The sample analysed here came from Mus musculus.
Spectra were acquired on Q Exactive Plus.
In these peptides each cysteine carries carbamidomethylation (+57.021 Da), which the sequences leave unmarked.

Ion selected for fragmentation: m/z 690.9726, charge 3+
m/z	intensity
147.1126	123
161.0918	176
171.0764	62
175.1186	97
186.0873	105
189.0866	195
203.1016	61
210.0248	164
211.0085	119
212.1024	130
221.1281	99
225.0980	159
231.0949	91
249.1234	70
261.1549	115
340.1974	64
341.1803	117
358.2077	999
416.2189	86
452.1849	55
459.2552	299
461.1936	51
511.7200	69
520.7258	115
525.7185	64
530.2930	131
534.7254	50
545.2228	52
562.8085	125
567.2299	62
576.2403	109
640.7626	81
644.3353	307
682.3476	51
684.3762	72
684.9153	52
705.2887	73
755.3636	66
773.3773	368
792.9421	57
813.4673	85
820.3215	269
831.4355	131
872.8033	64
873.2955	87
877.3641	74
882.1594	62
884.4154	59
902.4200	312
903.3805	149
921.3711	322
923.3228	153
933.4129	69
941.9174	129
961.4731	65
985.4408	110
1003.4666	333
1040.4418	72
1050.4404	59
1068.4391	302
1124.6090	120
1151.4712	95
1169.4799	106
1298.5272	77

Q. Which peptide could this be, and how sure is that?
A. TSECRADTFTEENATPNK (prob. 99%)

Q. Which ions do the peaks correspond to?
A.
- y1, 147.1126
- y2, 261.1549
- y3, 358.2077
- y4, 459.2552
- y5, 530.2930
- y6, 644.3353
- y7, 773.3773
- y8, 902.4200
- y9, 1003.4666
- y16^2, 941.9174
- b2, 189.0866
- b7, 820.3215
- b8, 921.3711
- b8^2, 461.1936
- b9, 1068.4391
- b9^2, 534.7254
- b10, 1169.4799
- b11, 1298.5272
- y3-H2O, 340.1974
- y3-NH3, 341.1803
- y4-H2O^2, 221.1281
- y7-H2O, 755.3636
- y8-H2O, 884.4154
- b2-H2O, 171.0764
- b8-H2O^2, 452.1849
- b9-H2O^2, 525.7185
- b10-H2O, 1151.4712
- b10-H2O^2, 576.2403
- b11-H2O^2, 640.7626
- a2, 161.0918
- a9, 1040.4418
- int NA, 186.0873
- int TE-CO, 203.1016
- int PN, 212.1024
- int TE, 231.0949
- int TF, 249.1234

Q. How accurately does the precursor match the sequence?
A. The expected m/z is 690.9726, making the error 0.0 ppm.

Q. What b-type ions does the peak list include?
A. b2, b7, b8, b9, b10 and b11.

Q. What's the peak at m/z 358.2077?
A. Assignment for m/z 358.2077: y3, i.e. the last 3 residues (PNK), charge 1+.

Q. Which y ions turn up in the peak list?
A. y1, y2, y3, y4, y5, y6, y7, y8, y9 and y16.